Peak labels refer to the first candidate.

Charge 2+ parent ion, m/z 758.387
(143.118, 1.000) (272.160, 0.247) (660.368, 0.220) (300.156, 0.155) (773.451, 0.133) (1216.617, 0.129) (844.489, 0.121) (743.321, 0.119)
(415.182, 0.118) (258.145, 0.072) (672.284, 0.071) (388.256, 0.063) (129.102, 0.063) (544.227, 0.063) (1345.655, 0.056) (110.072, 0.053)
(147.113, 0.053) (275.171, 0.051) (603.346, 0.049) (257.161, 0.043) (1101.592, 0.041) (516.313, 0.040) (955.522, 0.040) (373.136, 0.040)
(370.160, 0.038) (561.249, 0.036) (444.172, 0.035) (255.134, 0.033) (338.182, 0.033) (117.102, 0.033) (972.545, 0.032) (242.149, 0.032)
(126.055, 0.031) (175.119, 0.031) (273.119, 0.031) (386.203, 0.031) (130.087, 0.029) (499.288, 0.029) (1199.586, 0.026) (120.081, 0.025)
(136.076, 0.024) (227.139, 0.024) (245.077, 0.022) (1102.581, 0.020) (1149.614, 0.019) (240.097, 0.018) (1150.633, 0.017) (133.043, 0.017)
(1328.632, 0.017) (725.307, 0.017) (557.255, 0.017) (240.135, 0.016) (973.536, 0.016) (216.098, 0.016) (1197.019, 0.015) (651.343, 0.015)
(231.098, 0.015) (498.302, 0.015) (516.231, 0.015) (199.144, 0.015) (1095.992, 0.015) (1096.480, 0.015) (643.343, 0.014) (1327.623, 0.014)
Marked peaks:
147.113  y_1
275.171  y_2
388.256  y_3
516.313  y_4
603.346  y_5
660.368  y_6
773.451  y_7
844.489  y_8
972.545  y_9
1101.592  y_10
1216.617  y_11
1345.655  y_12
300.156  b_2
415.182  b_3
544.227  b_4
672.284  b_5
743.321  b_6
129.102  y_1-H2O
130.087  y_1-NH3
257.161  y_2-H2O
258.145  y_2-NH3
498.302  y_4-H2O
499.288  y_4-NH3
643.343  y_6-NH3
955.522  y_9-NH3
1199.586  y_11-NH3
1328.632  y_12-NH3
725.307  b_6-H2O
143.118  a_1
272.160  a_2
516.231  a_4
216.098  internal-SQ
242.149  internal-QL
245.077  internal-ED
273.119  internal-GSQ
373.136  internal-DEQ
386.203  internal-LGSQ
444.172  internal-DEQA
Best candidate: [+57.0215]-IEDEQALGSQLQK, 80% / other, 20%

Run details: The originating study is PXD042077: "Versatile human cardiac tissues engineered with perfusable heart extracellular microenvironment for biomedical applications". The sample originates from Sus scrofa domesticus. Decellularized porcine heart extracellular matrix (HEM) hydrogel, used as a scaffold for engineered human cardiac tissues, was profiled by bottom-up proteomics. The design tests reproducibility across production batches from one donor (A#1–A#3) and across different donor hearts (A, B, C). Sample conditions: material: decellularized heart extracellular matrix hydrogel. The protein sample was treated with trypsin for digestion. Precursors were fragmented using HCD; instrument: Q Exactive HF.